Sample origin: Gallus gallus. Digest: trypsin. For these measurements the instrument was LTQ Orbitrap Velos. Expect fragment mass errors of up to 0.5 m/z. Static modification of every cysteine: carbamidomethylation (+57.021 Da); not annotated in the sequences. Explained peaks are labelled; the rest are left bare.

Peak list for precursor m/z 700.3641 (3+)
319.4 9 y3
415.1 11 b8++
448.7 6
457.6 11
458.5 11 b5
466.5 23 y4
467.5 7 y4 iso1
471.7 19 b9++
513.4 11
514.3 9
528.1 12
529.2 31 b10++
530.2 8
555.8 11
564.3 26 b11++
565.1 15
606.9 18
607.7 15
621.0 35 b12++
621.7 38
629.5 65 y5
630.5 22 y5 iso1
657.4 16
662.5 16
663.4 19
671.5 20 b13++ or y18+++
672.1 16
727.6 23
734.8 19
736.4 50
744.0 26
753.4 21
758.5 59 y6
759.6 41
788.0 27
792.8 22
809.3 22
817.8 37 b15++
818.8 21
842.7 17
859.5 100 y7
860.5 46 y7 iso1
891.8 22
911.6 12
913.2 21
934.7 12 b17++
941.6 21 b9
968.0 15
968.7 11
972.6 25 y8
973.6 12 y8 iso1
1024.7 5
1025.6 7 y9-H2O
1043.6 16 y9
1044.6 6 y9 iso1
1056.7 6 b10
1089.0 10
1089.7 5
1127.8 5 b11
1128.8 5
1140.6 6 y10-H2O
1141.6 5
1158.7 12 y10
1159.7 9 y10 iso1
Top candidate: SGGKKQELIDALTEYFSGR 99%
Modified residues: none
Calculated monoisotopic mass: 2098.0695 Da
Matched intensity: 52%
Source protein: X-ray repair cross-complementing protein 5 (XRCC6, O93257)
Protein positions: 614-632
Order not shown by the fragments: S1-K5, Q6-L8, G18-R19